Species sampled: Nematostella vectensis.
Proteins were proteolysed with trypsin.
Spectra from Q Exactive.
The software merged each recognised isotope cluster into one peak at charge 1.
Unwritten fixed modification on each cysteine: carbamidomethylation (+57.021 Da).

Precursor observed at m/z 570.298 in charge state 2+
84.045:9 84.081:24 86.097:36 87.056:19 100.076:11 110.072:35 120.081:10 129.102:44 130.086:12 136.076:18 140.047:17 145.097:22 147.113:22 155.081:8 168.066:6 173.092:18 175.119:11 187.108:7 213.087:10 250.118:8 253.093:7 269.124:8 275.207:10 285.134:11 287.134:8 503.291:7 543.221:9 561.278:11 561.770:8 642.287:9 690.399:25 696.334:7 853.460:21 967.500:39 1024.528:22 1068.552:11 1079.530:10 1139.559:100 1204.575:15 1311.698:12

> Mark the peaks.
129.102 = y1-H2O+, 967.500 = y8+, 86.097 = Imm-L/I, 690.399 = y6+, 84.081 = Imm-K-NH3, 147.113 = y1+, 145.097 = a2+, 853.460 = y7+, 87.056 = Imm-N, 173.092 = b2+, 136.076 = Imm-Y, 130.086 = y1-NH3+, 1068.552 = y9+, 275.207 = y2+, 269.124 = b3-H2O+, 287.134 = b3+, 155.081 = b2-H2O+

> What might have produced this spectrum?
ATNYGNMLKK
Confidence in the match: 0.99